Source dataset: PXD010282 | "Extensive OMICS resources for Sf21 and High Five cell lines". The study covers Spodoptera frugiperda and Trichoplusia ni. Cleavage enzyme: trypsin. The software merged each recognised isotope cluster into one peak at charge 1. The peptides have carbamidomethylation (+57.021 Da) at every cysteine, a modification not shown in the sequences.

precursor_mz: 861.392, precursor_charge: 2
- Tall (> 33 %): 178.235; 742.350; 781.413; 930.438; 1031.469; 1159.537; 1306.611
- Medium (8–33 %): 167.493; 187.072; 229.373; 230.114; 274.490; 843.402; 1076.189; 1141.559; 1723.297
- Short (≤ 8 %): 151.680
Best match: ADTQFQTSTPYYSGR - confident
PTMs: none; Molecular formula: C75H108N20O27; Cleavages seen: 7 of 14; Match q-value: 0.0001; Taxon: Trichoplusia ni; Observed mass: 1720.769 Da; Residues the ladder does not order: A1-D2, T3-Q4, P10-R15
Annotation: 187.072 [b2], 230.114 [internal TQ], 742.350 [y6], 843.402 [y7], 930.438 [y8], 1031.469 [y9], 1159.537 [y10], 1306.611 [y11]